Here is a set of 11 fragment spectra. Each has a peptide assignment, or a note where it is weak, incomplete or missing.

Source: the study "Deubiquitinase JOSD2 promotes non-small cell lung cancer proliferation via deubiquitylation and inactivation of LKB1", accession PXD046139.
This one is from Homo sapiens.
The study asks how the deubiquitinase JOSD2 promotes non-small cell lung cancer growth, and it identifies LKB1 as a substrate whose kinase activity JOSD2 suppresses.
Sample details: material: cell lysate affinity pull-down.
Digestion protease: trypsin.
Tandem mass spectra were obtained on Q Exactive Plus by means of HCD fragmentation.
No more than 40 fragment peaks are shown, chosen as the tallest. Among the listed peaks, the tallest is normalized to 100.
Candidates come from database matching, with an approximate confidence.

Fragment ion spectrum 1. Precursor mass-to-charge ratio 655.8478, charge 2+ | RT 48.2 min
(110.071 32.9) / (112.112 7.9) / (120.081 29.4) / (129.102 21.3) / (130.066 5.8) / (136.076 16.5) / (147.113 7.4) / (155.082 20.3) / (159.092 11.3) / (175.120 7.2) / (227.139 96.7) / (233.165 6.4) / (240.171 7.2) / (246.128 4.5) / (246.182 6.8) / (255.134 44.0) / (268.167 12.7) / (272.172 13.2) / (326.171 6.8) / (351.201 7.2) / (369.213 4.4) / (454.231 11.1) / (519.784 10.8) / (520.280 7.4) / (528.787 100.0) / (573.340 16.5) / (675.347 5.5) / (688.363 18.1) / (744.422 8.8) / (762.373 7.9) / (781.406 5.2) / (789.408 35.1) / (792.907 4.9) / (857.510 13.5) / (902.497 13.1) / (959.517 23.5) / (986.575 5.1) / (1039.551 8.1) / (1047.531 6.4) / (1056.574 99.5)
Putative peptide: [+26.0157]-DIPGLTDTTVPR
ID confidence: probable, 85%
Runners-up: something else (outside chance, 15%)
Species: Homo sapiens
Neutral mass: 1309.681 Da
Explained peaks: 155.08 (internal-PG), 175.12 (y1), 227.14 (a2), 255.13 (b2), 268.17 (internal-IPG), 272.17 (y2), 369.21 (internal-PGLT), 519.78 (y10-H2O++), 520.28 (y10-NH3++), 528.79 (y10++), 573.34 (y5), 688.36 (y6), 789.41 (y7), 902.50 (y8), 959.52 (y9), 1056.57 (y10)

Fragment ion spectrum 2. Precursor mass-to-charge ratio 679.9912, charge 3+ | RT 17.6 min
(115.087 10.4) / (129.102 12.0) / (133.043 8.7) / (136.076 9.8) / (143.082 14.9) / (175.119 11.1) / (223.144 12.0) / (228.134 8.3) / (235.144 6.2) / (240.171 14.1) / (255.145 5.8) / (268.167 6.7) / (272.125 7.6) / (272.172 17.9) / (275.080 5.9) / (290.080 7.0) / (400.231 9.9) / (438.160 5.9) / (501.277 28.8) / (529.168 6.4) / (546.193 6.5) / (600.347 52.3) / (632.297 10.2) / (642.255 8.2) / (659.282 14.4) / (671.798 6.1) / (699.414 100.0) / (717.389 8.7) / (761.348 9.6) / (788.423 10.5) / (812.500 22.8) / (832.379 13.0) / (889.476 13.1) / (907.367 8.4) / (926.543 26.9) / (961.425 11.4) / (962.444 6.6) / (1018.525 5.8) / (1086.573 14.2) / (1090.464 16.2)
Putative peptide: KMEDSVGC[+57.0215]LETAE[+57.0215]EVKR
ID confidence: outside chance, 15%
Runners-up: KMEDSVGC[+57.0215]LETAEE[+57.0215]VKR (outside chance, 15%); KMEDSVGC[+57.0215]LETAEEVK[+57.0215]R (outside chance, 10%); something else (uncertain, 60%)
The fragments leave the site open.
Neutral mass: 2036.952 Da
Explained peaks, taking the likeliest candidate: 133.04 (imm(C(cam))), 175.12 (y1), 717.39 (y5), 788.42 (y6), 889.48 (y7), 907.37 (b8), 1018.53 (y8)

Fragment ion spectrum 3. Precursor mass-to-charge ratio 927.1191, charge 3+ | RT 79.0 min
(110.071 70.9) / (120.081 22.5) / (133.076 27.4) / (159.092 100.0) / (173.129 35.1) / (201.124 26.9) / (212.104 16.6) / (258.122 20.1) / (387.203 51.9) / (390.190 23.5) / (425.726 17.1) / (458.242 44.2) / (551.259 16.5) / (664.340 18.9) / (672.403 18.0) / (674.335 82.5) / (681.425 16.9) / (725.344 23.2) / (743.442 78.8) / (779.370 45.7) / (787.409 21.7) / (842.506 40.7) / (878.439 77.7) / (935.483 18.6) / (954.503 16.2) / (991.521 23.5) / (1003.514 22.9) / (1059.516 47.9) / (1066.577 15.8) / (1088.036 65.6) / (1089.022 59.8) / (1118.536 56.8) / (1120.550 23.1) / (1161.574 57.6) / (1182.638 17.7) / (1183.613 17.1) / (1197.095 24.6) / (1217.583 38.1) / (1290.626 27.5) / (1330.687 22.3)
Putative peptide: SIWAFGPDATGPNILVDDTLPSEVDK plus a sodium ion in place of a proton (+21.982 Da), site not determined
ID confidence: uncertain, 40%
Runners-up: something else (uncertain, 60%)
Neutral mass: 2778.335 Da
Explained peaks: 120.08 (imm(F)), 159.09 (imm(W)), 173.13 (a2), 201.12 (b2), 212.10 (internal-PN), 258.12 (internal-WA), 387.20 (b3), 458.24 (b4), 551.26 (y10-NH3++), 674.34 (y6), 787.41 (y7), 1059.52 (y20++), 1088.04 (y21++), 1118.54 (y10), 1161.57 (y22++), 1197.10 (y23++), 1217.58 (y11), 1330.69 (y12)

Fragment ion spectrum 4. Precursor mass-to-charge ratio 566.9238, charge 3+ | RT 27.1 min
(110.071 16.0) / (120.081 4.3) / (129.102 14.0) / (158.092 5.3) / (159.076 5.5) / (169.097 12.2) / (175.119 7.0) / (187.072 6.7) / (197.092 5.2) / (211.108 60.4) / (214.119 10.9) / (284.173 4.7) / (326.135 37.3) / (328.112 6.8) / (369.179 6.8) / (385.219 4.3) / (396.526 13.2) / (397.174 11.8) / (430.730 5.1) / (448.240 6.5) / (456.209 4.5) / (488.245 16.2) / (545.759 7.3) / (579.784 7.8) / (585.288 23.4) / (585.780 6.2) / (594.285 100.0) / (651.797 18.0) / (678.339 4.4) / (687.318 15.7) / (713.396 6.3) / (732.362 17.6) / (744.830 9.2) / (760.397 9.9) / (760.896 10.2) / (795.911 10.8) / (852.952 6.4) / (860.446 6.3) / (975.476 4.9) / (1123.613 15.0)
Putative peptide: LN[-17.0265]DADPDDKFHC[+57.0215]LR
ID confidence: favoured, 75%
Runners-up: something else (outside chance, 25%)
Neutral mass: 1697.750 Da
Explained peaks: 110.07 (imm(H)), 120.08 (imm(F)), 158.09 (y1-NH3), 159.08 (internal-DA-CO), 175.12 (y1), 187.07 (internal-DA), 211.11 (b2), 326.14 (b3), 328.11 (internal-DPD), 369.18 (a4), 397.17 (b4), 430.73 (y6++), 456.21 (internal-PDDK), 488.25 (y7++), 545.76 (y8++), 585.29 (y4), 594.29 (y9++), 651.80 (y10++), 687.32 (y11++), 732.36 (y5), 744.83 (y12++), 975.48 (y7)

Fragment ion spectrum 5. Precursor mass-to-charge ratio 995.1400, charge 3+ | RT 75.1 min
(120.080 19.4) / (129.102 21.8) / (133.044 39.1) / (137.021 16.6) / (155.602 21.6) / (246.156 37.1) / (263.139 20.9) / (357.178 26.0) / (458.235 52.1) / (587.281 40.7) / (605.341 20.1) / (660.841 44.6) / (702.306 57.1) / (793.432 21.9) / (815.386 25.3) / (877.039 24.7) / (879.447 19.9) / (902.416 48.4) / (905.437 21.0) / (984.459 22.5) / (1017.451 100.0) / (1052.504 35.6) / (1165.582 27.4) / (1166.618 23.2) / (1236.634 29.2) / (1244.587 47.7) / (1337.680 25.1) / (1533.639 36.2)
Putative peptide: [+57.0215]-YPNKYESIIATLC[+57.0215]ENLDSLDEPDAR
ID confidence: outside chance, 30%
Runners-up: YPNKYE[+57.0215]SIIATLC[+57.0215]ENLDSLDEPDAR (outside chance, 20%); YPNK[+57.0215]YESIIATLC[+57.0215]ENLDSLDEPDAR (outside chance, 15%); something else (outside chance, 35%)
The fragments leave the site open.
Neutral mass: 2982.398 Da
Explained peaks, taking the likeliest candidate: 133.04 (imm(C(cam))), 246.16 (y2), 357.18 (internal-ENL), 458.24 (y4), 587.28 (y5), 702.31 (y6), 815.39 (y7), 902.42 (y8), 1017.45 (y9), 1052.50 (b8), 1165.58 (b9), 1236.63 (b10), 1244.59 (y11), 1337.68 (b11), 1533.64 (y13)

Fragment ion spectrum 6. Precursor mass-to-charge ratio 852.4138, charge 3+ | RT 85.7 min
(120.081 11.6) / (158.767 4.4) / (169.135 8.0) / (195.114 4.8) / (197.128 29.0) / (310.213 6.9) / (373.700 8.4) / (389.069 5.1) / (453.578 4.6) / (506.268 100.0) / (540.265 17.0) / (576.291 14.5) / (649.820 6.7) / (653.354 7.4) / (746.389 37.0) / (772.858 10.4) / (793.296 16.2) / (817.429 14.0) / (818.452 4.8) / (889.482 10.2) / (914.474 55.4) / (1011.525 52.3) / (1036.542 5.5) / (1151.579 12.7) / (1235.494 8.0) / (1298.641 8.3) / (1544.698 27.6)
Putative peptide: [+26.0157]-LGIDDLVHFDFMDPPAPETLMR
ID confidence: favoured, 80%
Runners-up: something else (outside chance, 20%)
Neutral mass: 2554.220 Da
Explained peaks: 120.08 (imm(F)), 169.14 (a2), 195.11 (internal-PP), 197.13 (b2), 310.21 (b3), 373.70 (y6++), 506.27 (y9++), 540.27 (b5), 576.29 (b10++), 649.82 (b11++), 653.35 (b6), 746.39 (y6), 772.86 (b13++), 817.43 (y7), 889.48 (b8), 914.47 (y8), 1011.53 (y9), 1036.54 (b9), 1151.58 (b10), 1298.64 (b11), 1544.70 (b13)

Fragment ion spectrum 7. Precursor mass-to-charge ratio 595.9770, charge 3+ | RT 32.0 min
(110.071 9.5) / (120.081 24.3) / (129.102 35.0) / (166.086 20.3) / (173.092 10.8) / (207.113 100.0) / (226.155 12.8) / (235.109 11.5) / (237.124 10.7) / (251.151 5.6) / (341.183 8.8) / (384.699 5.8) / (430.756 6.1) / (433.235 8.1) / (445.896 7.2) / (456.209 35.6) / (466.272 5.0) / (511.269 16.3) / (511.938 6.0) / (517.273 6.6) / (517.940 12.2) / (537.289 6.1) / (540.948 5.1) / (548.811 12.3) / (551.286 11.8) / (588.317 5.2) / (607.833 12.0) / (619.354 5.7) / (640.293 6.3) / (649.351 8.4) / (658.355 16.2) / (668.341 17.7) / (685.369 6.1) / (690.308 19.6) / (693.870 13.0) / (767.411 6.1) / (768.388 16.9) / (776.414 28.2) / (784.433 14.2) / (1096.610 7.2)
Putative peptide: SFPKDDPSKPVHLTAF
ID confidence: probable, 90%
Species: Homo sapiens
Neutral mass: 1784.909 Da
Specificity: one end was not made by the enzyme
Explained peaks: 110.07 (imm(H)), 120.08 (imm(F)), 166.09 (y1), 173.09 (internal-TA), 207.11 (a2), 226.16 (internal-PK), 235.11 (b2), 237.12 (y2), 251.15 (internal-HL), 341.18 (internal-PKD), 456.21 (internal-PKDD), 517.94 (y14+++), 548.81 (y10++), 588.32 (y5), 619.35 (internal-PVHLTA), 640.29 (internal-PKDDPS), 668.34 (b12++), 690.31 (b6), 767.41 (y14-H2O++), 776.41 (y14++), 784.43 (y7), 1096.61 (y10)

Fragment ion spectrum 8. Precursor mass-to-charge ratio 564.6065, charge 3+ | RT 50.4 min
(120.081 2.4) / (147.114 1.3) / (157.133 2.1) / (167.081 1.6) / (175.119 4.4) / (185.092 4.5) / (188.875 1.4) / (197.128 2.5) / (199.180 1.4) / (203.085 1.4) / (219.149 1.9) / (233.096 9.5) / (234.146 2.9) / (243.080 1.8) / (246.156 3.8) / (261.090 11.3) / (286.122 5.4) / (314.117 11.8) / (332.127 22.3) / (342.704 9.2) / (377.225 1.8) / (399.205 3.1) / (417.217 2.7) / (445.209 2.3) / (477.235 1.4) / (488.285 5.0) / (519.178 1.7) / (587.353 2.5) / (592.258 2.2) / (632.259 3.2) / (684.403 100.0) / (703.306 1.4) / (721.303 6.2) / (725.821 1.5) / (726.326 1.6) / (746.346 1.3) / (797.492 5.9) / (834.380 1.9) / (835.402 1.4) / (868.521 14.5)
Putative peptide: MEEEILLLEDQN[+0.9840]SK
ID confidence: favoured, 75%
Runners-up: MEEEILLLEDQ[+0.9840]NSK (outside chance, 20%)
The fragments leave the site open.
Species: Homo sapiens
Neutral mass: 1690.798 Da
Explained peaks, taking the likeliest candidate: 147.11 (y1), 233.10 (a2), 234.15 (y2), 243.08 (b2-H2O), 261.09 (b2), 477.24 (y4), 519.18 (b4), 592.26 (y5), 632.26 (b5), 721.30 (y6), 834.38 (y7)

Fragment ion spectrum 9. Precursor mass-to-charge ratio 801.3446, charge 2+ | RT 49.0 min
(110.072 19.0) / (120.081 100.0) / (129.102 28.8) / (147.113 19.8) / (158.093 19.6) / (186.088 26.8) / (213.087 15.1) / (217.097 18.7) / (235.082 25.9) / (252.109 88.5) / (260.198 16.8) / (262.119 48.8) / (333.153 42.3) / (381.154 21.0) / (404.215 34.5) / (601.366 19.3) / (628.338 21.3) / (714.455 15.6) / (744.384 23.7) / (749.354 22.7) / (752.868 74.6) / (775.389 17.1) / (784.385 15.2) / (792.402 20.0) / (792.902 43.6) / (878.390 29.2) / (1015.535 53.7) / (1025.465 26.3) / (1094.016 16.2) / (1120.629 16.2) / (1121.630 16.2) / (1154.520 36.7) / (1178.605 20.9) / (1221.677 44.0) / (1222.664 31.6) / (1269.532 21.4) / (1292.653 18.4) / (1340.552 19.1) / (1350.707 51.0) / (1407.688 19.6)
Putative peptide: FNADEFEDMVAE[+57.0215]K
ID confidence: favoured, 70%
Runners-up: something else (outside chance, 30%)
Neutral mass: 1600.675 Da
Explained peaks: 120.08 (imm(F)), 129.10 (y1-H2O), 147.11 (y1), 262.12 (b2), 333.15 (b3), 404.22 (y3), 749.35 (y6), 878.39 (y7), 1025.47 (y8), 1154.52 (y9), 1269.53 (b11), 1340.55 (y11)

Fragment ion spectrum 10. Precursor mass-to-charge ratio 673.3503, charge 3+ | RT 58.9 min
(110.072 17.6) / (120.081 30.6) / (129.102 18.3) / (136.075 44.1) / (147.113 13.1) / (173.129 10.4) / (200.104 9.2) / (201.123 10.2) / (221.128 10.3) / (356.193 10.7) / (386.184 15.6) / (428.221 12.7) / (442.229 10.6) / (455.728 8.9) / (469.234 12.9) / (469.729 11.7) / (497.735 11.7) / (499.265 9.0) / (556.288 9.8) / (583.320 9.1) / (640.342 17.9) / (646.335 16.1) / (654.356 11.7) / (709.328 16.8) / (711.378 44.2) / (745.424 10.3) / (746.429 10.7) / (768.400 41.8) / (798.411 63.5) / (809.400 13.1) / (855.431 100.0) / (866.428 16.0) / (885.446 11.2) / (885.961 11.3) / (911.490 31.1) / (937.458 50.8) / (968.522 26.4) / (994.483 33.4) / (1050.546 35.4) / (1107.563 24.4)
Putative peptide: TFHIFYQLLSGAGEH[+57.0215]LK
ID confidence: outside chance, 25%
Runners-up: TFHIFYQLLSGAGE[+57.0215]HLK (outside chance, 10%); something else (favoured, 65%)
The fragments leave the site open.
Neutral mass: 2017.029 Da
Explained peaks, taking the likeliest candidate: 110.07 (imm(H)), 120.08 (imm(F)), 129.10 (y1-H2O), 136.08 (imm(Y)), 147.11 (y1), 173.13 (internal-LS-CO), 201.12 (internal-LS), 221.13 (a2), 356.19 (y6++), 386.18 (b3), 428.22 (y8++), 469.23 (b7++), 499.27 (b4), 583.32 (y4), 640.34 (y5), 646.34 (b5), 711.38 (y6), 768.40 (y7), 809.40 (b6), 855.43 (y8), 937.46 (b7), 968.52 (y9), 1050.55 (b8)

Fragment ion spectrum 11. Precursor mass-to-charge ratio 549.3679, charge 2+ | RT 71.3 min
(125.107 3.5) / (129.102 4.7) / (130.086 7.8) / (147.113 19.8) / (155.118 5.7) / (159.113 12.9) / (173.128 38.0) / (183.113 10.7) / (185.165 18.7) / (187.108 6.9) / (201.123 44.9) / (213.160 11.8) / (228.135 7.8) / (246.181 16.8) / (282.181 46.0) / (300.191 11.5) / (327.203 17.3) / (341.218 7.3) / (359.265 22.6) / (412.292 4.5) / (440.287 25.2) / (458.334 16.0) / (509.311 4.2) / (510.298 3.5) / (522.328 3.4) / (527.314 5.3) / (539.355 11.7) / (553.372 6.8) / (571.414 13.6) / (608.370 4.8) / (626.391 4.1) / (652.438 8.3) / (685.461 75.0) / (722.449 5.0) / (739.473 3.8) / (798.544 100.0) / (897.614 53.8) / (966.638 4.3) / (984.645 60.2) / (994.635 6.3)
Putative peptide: LSVLNLVIVK
ID confidence: secure, 99%
Species: Homo sapiens
Neutral mass: 1096.721 Da
Specificity: one end was not made by the enzyme
Explained peaks: 129.10 (y1-H2O), 130.09 (y1-NH3), 147.11 (y1), 159.11 (internal-SV-CO), 173.13 (a2), 183.11 (b2-H2O), 185.17 (internal-VL-CO), 187.11 (internal-SV), 201.12 (b2), 213.16 (internal-VL), 228.14 (internal-LN), 246.18 (y2), 282.18 (b3-H2O), 300.19 (b3), 327.20 (internal-VLN), 341.22 (internal-LNL), 359.27 (y3), 440.29 (internal-VLNL), 458.33 (y4), 509.31 (b5-H2O), 510.30 (b5-NH3), 527.31 (b5), 571.41 (y5), 685.46 (y6), 722.45 (b7-NH3), 739.47 (b7), 798.54 (y7), 897.61 (y8), 966.64 (y9-H2O), 984.65 (y9)